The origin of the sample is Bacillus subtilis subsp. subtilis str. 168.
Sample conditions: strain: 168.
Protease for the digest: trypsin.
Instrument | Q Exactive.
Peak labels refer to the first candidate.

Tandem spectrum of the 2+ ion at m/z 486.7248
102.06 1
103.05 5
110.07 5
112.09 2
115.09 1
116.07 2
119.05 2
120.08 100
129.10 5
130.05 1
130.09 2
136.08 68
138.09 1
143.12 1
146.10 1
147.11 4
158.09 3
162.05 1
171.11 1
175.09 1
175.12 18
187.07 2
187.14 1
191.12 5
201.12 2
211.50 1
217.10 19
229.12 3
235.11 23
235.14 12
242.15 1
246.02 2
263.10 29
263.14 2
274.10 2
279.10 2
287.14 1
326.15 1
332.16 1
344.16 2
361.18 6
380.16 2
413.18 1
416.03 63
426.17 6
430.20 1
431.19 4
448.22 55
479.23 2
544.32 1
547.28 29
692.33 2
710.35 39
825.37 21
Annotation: imm(F) 120.08 | imm(Y) 136.08 | y4 448.22 | y6 710.35 | y5 547.28 | b2 263.10 | a2 235.11 | y7 825.37 | y1 175.12 | b3 426.17 | y3 361.18 | y4-NH3 431.19 | y1-NH3 158.09 | y6-H2O 692.33 | y3-NH3 344.16 | int SGE 274.10 | int DY 279.10 | int GE 187.07 | imm(R-NH3) 112.09 | y4-H2O 430.20 | y2-NH3 287.14 | imm(E) 102.06
Interpretation: FDYVSGER (confident)
Chemical formula: C43H61N11O15 | Theoretical neutral mass: 971.4349 Da | Error: +0.2 ppm | Intensity explained: 73% | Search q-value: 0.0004 | Protein's organism: Bacillus subtilis | Neutral mass: 971.435 Da | Stretches of unproven order: G6-E7